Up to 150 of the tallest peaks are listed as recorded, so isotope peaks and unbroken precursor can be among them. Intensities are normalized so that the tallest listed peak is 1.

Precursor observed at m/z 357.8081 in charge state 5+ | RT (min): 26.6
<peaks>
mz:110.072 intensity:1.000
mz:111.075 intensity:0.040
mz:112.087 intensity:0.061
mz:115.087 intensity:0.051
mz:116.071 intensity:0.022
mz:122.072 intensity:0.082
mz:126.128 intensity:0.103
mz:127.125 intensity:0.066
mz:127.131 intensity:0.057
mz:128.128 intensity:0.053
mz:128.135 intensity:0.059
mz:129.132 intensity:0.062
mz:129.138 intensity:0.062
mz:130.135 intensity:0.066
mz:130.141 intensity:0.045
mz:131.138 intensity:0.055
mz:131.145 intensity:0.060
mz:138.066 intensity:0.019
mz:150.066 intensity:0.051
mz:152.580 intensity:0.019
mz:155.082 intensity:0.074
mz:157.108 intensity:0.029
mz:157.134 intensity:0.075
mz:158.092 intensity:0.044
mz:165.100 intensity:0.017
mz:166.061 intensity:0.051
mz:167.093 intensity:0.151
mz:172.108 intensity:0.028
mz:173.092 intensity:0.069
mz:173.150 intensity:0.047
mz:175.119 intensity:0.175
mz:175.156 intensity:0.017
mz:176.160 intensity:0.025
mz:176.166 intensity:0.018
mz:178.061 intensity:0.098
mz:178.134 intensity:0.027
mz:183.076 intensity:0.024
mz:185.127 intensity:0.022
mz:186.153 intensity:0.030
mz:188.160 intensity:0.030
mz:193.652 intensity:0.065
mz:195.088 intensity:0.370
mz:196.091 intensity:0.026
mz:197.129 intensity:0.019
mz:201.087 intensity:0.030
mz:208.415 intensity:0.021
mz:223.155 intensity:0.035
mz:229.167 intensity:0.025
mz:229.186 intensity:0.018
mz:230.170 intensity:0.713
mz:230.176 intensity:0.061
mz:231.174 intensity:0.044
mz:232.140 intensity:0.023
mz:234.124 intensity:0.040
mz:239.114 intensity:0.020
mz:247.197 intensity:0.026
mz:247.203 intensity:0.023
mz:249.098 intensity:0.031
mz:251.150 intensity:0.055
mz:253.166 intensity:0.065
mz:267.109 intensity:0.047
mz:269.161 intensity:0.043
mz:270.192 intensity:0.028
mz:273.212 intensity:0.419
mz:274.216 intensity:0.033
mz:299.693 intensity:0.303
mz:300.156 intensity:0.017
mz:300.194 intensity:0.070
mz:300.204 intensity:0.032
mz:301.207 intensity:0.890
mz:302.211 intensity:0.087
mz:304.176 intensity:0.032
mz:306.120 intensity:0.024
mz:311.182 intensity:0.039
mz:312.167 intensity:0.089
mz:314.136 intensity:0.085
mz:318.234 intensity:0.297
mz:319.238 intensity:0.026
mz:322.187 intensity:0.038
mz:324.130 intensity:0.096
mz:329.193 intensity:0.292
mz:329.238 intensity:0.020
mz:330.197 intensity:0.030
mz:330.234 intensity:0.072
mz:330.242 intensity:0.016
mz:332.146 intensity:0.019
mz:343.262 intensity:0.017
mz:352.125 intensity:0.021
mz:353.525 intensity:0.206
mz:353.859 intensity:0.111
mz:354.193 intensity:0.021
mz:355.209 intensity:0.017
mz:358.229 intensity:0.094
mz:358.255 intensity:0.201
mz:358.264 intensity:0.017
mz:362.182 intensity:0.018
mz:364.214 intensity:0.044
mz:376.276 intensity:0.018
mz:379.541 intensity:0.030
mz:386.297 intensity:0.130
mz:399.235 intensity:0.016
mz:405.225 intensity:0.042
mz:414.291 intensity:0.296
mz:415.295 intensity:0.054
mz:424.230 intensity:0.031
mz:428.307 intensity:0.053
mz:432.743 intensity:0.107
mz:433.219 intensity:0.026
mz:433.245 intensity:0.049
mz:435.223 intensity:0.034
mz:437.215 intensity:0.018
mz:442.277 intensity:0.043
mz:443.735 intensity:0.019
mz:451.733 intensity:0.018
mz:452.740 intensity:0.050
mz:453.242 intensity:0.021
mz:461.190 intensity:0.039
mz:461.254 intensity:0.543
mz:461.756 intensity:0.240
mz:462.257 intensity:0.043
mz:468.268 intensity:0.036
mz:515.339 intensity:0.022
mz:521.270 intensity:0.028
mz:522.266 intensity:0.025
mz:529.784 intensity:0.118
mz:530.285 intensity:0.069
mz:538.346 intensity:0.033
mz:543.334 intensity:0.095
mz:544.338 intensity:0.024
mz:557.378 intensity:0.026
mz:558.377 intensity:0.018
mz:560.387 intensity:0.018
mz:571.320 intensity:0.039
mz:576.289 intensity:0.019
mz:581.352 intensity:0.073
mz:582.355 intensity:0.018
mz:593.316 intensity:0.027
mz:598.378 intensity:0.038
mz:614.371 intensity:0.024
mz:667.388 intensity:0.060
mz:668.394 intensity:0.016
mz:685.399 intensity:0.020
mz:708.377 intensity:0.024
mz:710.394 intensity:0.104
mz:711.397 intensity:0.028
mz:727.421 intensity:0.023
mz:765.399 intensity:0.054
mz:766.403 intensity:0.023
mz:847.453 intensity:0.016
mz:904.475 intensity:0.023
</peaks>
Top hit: (+229.16)-AIEALHGHELRPGR (confidence 99%)
Modifications: a TMT 6/10/11-plex tag on the N-terminus
Formula: C75[13C]4H130N25[15N]O21
Precursor error: +1.8 ppm
Intensity explained: 77%
Bonds covered: 12 of 13
Organism: Homo sapiens
Matched peaks:
110.072: Imm-H
111.075: Imm-H isotope
112.087: Imm-R-NH3
126.128: reporter
127.125: reporter
127.131: reporter
128.128: reporter
128.135: reporter
129.132: reporter
129.138: reporter
130.135: reporter
130.141: reporter
131.138: reporter
131.145: reporter
155.082: internal PG
157.108: y1-H2O
157.134: internal AL-CO
158.092: y1-NH3
165.100: y3++
167.093: internal HG-CO
173.092: internal EA-CO
175.119: y1
183.076: internal EA-H2O
185.127: internal AL
195.088: internal HG
196.091: internal HG isotope
201.087: internal EA
223.155: internal LH-CO
230.170: cleaved tag
231.174: cleaved tag isotope
232.140: y2
239.114: internal HE-CO
249.098: internal HE-H2O
251.150: internal LH
267.109: internal HE
270.192: internal LR
273.212: a1
274.216: a1 isotope
299.693: y5++
300.194: y5++ isotope
301.207: b1
302.211: b1 isotope
306.120: internal GHE-H2O
311.182: y3-H2O
312.167: y3-NH3
322.187: internal ALH
324.130: internal GHE
329.193: y3
330.197: y3 isotope
332.146: internal HGH
353.525: y9+++
353.859: y9+++ isotope
354.193: y9+++ 2nd isotope
355.209: y6-H2O++
364.214: y6++
386.297: a2
399.235: internal ELR
414.291: b2
415.295: b2 isotope
424.230: y7-NH3++
432.743: y7++
433.245: y7++ isotope
437.215: internal GHEL
452.740: y8-NH3++
453.242: y8-NH3++ isotope
461.190: internal HGHE
461.254: y8++
461.756: y8++ isotope
462.257: y8++ 2nd isotope
468.268: y4-NH3
515.339: a3
521.270: y9-NH3++
529.784: y9++
530.285: y9++ isotope
543.334: b3
544.338: b3 isotope
581.352: y5-NH3
582.355: y5-NH3 isotope
598.378: y5
614.371: b4
710.394: y6-NH3
711.397: y6-NH3 isotope
727.421: y6
847.453: y7-NH3
904.475: y8-NH3

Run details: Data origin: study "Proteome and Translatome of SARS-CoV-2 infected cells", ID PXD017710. The sample was sourced from Homo sapiens. The digestion used trypsin. Which instrument and fragmentation? Q Exactive HF and HCD.